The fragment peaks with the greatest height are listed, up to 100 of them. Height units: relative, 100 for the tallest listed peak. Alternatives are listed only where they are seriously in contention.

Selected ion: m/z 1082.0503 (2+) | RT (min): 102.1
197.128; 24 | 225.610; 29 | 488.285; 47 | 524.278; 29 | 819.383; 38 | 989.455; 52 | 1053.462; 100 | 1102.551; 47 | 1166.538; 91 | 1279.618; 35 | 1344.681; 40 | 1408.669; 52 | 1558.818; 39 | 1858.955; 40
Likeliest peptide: QLGLETLEILSM[+15.9949]TDDALER
Match probability: 90%
Modifications: oxidation on M12 | Molecular formula: C91H155N23O35S | Calculated mass: 2162.0777 Da | Error: +3.9 ppm | Intensity explained: 67% | Backbone bonds with an ion: 6 of 18 | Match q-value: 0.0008 | Source protein: leucine--tRNA ligase (LOC101260692, A0A3Q7EZK3) | Organism: Solanum lycopersicum | Neutral mass: 2162.086 Da | Stretches of unproven order: Q1-L7, S11-M12, T13-D15, A16-R19
Assignments: y4 = 488.285, b5-NH3 = 524.278, y7 = 819.383, y9-CH4SO = 989.455, y9 = 1053.462, y10 = 1166.538, y11 = 1279.618, y12 = 1408.669

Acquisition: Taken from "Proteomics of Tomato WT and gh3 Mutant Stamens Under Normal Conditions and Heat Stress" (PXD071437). The sample originates from Solanum lycopersicum. Sample details: strain: Micro-Tom; material: stamens from 10 mm floral buds. Proteins were digested with trypsin. The measurements were made on Q Exactive.